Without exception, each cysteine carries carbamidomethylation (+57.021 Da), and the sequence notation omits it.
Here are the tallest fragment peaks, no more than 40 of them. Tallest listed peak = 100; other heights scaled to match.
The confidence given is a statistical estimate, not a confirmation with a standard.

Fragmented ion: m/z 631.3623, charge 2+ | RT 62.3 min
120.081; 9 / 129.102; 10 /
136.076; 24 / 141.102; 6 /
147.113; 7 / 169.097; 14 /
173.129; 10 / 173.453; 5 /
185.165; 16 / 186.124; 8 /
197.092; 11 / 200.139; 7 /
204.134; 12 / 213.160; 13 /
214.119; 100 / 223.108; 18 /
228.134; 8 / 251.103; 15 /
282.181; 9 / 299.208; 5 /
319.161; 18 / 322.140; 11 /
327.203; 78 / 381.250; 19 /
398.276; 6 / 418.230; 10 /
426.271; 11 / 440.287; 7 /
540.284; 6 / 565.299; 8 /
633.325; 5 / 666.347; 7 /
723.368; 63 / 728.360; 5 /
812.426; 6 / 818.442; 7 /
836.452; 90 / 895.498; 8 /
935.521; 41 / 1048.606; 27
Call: VNLVLGTFVDGK
Match probability: 99%
Mods: none
Error: +1.8 ppm
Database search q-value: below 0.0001
Protein match: Molybdopterin molybdenumtransferase (moeA2, A0AA86ALK5)
Observed mass: 1260.710 Da
Order not fixed by the main ion series: V1-N2
Peaks accounted for:
immonium F: 120.081
y1-H2O: 129.102
y1: 147.113
internal LV-CO: 185.165
a2: 186.124
b2-NH3: 197.092
internal NL-CO: 200.139
y2: 204.134
internal LV: 213.160
b2: 214.119
internal NL: 228.134
a3: 299.208
y3: 319.161
b3: 327.203
a4: 398.276
y4: 418.230
b4: 426.271
internal NLVL: 440.287
y5: 565.299
y6: 666.347
y7: 723.368
y8-H2O: 818.442
y8: 836.452
y9: 935.521
y10: 1048.606

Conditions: The study's record names Sulfurospirillum multivorans and Sulfurospirillum cavolei NBRC 109482. Experimental condition: material: cells; extract: crude extract, short SDS gel cleanup. The proteins underwent trypsin digestion. Data were collected with HCD fragmentation on Orbitrap Fusion.